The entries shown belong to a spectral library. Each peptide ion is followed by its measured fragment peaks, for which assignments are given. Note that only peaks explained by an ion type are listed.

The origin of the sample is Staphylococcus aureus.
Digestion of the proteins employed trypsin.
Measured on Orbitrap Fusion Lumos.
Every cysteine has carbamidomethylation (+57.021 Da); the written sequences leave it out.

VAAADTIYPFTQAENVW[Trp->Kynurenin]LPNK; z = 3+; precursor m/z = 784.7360
136.0762 [12][immonium Y]  143.1183 [12][a2]  171.1133 [21][b2]  212.1036 [12][PN internal]  217.1342 [9][PF-CO internal]  230.1142 [6][TQ internal]  242.1507 [14][b3]  245.1298 [8][PF internal]  261.1572 [12][y2]  328.1677 [12][PFT-H2O internal]
329.1446 [6][QAE internal]  340.2009 [8][y3-H2O]  341.1851 [7][y3-NH3]  346.1775 [7][PFT internal]  358.2107 [100][y3]  471.2954 [18][y4]  474.2411 [7][PFTQ internal]  511.2499 [7][b6-H2O]  529.2659 [8][b6]  624.3392 [11][b7-H2O]
642.3513 [8][b7]  644.3390 [8][y5-NH3]  661.3720 [13][y5]  674.3136 [7][PFTQAE internal]  717.3636 [7][y12-NH3²⁺]  787.3980 [9][b8-H2O]  805.4166 [15][b8]  874.4892 [18][y7]  1003.5204 [16][y8]  1074.5715 [29][y9]
1185.6019 [7][y10-NH3]  1303.6614 [18][y11]  1547.7855 [11][y13]
Confidence: 90%